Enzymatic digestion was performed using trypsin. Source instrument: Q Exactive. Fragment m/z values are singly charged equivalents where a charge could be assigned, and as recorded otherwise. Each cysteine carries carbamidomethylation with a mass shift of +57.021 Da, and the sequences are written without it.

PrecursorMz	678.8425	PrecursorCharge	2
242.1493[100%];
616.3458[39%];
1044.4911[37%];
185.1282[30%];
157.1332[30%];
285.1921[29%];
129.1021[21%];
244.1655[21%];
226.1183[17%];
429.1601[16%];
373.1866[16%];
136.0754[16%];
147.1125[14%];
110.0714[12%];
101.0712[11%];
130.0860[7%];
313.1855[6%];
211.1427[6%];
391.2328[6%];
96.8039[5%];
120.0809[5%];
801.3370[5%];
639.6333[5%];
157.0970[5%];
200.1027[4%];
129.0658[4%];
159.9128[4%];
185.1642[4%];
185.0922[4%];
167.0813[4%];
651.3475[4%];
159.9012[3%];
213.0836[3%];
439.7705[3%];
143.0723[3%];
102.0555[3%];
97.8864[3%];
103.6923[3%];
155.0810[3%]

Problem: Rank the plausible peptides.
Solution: LAGAPSEDPQFPK
Conf.: 99%
Competing matches: none

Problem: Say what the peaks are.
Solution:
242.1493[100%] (b3);
616.3458[39%] (y5);
1044.4911[37%] (y9);
185.1282[30%] (b2);
157.1332[30%] (a2);
285.1921[29%] (a4);
129.1021[21%] (y1-H2O);
244.1655[21%] (y2);
226.1183[17%] (internal PQ);
429.1601[16%] (internal PSED);
373.1866[16%] (internal PQF);
136.0754[16%] (unknown);
147.1125[14%] (y1);
110.0714[12%] (unknown);
101.0712[11%] (immonium Q);
130.0860[7%] (y1-NH3);
313.1855[6%] (b4);
211.1427[6%] (unknown);
391.2328[6%] (y3);
96.8039[5%] (unknown);
120.0809[5%] (immonium F);
801.3370[5%] (unknown);
639.6333[5%] (unknown);
157.0970[5%] (internal PS-CO);
200.1027[4%] (internal AGA);
129.0658[4%] (internal AG);
159.9128[4%] (unknown);
185.1642[4%] (unknown);
185.0922[4%] (internal PS);
167.0813[4%] (internal PS-H2O);
651.3475[4%] (unknown);
159.9012[3%] (unknown);
213.0836[3%] (unknown);
439.7705[3%] (unknown);
143.0723[3%] (unknown);
102.0555[3%] (immonium E);
97.8864[3%] (unknown);
103.6923[3%] (unknown);
155.0810[3%] (unknown)